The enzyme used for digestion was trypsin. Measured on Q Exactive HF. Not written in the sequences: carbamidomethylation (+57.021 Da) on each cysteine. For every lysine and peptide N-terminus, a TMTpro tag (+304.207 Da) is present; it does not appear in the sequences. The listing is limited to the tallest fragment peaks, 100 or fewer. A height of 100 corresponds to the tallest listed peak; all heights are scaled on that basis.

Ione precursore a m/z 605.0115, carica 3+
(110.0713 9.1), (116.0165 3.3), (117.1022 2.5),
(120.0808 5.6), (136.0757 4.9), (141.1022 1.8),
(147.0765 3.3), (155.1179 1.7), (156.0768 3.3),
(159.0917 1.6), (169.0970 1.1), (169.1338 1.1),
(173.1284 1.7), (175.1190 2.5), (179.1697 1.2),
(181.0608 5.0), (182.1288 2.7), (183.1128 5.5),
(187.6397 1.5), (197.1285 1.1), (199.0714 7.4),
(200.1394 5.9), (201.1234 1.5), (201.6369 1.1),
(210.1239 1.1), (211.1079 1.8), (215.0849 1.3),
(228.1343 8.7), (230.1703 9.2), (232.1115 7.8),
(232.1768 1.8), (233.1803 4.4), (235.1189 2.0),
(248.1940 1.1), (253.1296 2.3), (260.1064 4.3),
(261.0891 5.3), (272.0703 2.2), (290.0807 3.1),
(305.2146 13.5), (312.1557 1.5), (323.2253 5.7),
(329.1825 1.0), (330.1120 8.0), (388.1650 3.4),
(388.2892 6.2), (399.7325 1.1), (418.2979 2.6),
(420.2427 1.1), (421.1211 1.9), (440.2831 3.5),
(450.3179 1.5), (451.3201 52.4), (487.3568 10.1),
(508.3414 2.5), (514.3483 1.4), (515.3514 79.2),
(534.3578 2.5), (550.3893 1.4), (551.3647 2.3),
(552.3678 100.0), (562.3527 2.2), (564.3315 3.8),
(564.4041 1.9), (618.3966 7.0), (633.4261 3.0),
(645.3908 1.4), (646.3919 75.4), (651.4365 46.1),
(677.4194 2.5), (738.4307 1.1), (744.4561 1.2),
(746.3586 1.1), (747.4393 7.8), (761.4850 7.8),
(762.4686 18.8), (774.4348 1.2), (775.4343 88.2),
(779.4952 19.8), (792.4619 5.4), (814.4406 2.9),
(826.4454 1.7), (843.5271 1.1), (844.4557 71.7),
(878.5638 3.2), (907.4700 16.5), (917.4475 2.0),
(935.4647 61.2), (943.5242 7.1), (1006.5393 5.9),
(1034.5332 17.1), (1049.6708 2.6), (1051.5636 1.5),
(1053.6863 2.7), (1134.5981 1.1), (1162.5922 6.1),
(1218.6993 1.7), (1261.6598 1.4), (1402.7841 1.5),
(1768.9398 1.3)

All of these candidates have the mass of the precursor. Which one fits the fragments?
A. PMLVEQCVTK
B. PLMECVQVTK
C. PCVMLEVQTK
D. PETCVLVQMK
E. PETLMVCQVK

B, i.e. PLMECVQVTK.

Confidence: 99%
Marked peaks: 173.13 (int(VT-CO)) | 183.11 (int(VT-H2O)) | 200.14 (int(VQ-CO)) | 201.12 (int(VT)) | 228.13 (int(VQ)) | 232.11 (int(CV-CO)) | 260.11 (int(CV)) | 261.09 (int(ME)) | 272.07 (int(EC-H2O)) | 290.08 (int(EC)) | 305.21 (cleaved tag) | 329.18 (int(QVT)) | 388.17 (int(CVQ)) | 421.12 (int(MEC)) | 451.32 (y1) | 487.36 (a2) | 515.35 (b2) | 534.36 (y2-H2O) | 552.37 (y2) | 618.40 (a3) | 633.43 (y3-H2O) | 646.39 (b3) | 651.44 (y3) | 747.44 (a4) | 761.49 (y4-H2O) | 762.47 (y4-NH3) | 775.43 (b4) | 779.50 (y4) | 878.56 (y5) | 907.47 (a5) | 917.45 (b5-H2O) | 935.46 (b5) | 1006.54 (a6) | 1034.53 (b6) | 1134.60 (a7) | 1162.59 (b7) | 1261.66 (b8)